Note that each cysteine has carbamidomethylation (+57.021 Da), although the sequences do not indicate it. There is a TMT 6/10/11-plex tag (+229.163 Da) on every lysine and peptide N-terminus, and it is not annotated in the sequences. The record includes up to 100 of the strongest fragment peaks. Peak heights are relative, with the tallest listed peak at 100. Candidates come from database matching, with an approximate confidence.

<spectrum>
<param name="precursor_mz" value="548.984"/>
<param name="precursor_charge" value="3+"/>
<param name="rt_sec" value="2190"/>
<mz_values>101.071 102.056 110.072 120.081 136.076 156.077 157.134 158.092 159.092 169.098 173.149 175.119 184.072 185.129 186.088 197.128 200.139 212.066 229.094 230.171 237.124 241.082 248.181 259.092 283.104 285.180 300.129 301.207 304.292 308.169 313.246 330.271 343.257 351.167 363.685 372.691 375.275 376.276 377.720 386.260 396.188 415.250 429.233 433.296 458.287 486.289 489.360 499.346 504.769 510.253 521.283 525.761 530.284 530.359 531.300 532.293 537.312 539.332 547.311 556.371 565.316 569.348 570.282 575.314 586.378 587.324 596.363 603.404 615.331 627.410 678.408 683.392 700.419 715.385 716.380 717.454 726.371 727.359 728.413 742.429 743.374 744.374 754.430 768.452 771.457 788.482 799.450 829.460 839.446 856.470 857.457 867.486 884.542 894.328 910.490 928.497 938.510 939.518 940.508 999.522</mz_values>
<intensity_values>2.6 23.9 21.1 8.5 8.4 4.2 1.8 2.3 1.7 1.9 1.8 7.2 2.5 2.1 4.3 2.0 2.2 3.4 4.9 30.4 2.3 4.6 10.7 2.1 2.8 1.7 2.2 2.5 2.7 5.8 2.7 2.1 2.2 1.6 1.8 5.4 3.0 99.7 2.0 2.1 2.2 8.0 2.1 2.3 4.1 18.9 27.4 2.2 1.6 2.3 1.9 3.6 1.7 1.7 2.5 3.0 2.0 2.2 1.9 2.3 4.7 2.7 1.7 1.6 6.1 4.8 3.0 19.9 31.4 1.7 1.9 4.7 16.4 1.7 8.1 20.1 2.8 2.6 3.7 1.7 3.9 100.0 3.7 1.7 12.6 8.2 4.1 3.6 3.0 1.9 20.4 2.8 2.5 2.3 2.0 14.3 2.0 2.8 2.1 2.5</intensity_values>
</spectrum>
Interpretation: ANAEELANNLK
Reliability: confident
Modified residues: only the fixed ones
Chemical formula: C65[13C]8H123N17[15N]2O23
Matched intensity: 66%
Backbone bonds with an ion: 10 of 10
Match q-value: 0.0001
Protein's organism: Rattus norvegicus
Neutral mass: 1643.930 Da
Ion assignments: 102.056: imm(E); 157.134: int. LA-CO; 158.092: int. NA-CO; 185.129: int. LA; 186.088: int. NA; 229.094: int. NN; 230.171: whole tag; 241.082: int. EE-H2O; 259.092: int. EE; 300.129: int. ANN; 301.207: b1+; 376.276: y1+; 415.250: b2+; 486.289: b3+; 489.360: y2+; 586.378: y3-NH3+; 603.404: y3+; 615.331: b4+; 700.419: y4-NH3+; 716.380: a5+; 744.374: b5+; 771.457: y5-NH3+; 788.482: y5+; 829.460: a6+; 839.446: b6-H2O+; 857.457: b6+; 884.542: y6-NH3+; 910.490: b7-H2O+; 928.497: b7+

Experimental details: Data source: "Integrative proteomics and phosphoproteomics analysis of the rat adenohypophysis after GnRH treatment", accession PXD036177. The material is from Rattus norvegicus. Recorded for this sample: material: adenohypophysis; multiplexed conditions: negative control and GnRH (gonadorelin) treated. The proteins underwent trypsin digestion. Mass spectrometer: Q Exactive HF. Fragmentation method: HCD.